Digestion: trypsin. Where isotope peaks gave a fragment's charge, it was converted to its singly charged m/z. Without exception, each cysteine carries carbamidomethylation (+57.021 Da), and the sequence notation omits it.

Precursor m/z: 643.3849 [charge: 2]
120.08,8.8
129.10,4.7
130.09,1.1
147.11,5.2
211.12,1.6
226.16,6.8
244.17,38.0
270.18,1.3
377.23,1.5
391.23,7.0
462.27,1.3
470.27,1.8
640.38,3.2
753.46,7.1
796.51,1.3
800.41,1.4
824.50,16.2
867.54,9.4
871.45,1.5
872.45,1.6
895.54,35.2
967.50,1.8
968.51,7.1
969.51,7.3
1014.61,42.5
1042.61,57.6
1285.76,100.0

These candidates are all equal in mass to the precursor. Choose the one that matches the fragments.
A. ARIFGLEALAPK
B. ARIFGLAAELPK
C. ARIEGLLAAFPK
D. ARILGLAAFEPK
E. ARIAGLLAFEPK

ARIEGLLAAFPK, listed as C.

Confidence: 0.99
Explained peaks:
y1	147.11
y2	244.17
y3	391.23
y4	462.27
b4	470.27
b6	640.38
b7	753.46
b7^2+	377.23
b8	824.50
b9	895.54
b10	1042.61
y1-H2O	129.10
y1-NH3	130.09
y2-H2O	226.16
b2-NH3	211.12
a8	796.51
a9	867.54
a10	1014.61
parent	1285.76
imm. F	120.08